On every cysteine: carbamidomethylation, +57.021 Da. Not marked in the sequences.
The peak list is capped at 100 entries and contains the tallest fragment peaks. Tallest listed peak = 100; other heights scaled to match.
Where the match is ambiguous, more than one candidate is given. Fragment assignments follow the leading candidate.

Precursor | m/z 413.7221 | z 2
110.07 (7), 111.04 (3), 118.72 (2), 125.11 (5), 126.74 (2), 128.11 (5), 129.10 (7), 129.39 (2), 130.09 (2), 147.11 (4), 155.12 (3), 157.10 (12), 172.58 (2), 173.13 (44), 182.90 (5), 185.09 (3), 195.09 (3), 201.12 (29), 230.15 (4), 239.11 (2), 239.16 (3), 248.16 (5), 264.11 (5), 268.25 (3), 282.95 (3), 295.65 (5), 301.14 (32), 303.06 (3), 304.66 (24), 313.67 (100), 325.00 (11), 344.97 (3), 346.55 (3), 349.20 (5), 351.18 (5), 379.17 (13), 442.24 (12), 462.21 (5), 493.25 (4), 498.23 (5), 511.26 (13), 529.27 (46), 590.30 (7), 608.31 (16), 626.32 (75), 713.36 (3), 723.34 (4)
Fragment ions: 147.11 = y1; 248.16 = y2; 442.24 = y4; 529.27 = y5; 626.32 = y6; 313.67 = y6^2; 713.36 = y7; 201.12 = b2; 129.10 = y1-H2O; 130.09 = y1-NH3; 230.15 = y2-H2O; 511.26 = y5-H2O; 608.31 = y6-H2O; 304.66 = y6-H2O^2; 173.13 = a2; 157.10 = internal SP-CO; 185.09 = internal SP; 195.09 = internal GH; 379.17 = internal PSGH; 110.07 = Imm-H
Possible peptides:
* LSPSGHTK [0.99]
Molecular formula: C35H59N11O12
Calculated monoisotopic mass: 825.4345 Da
Explained intensity: 76%
Observed mass: 825.430 Da

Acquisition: Sample: Homo sapiens. Tandem mass spectra were obtained by HCD.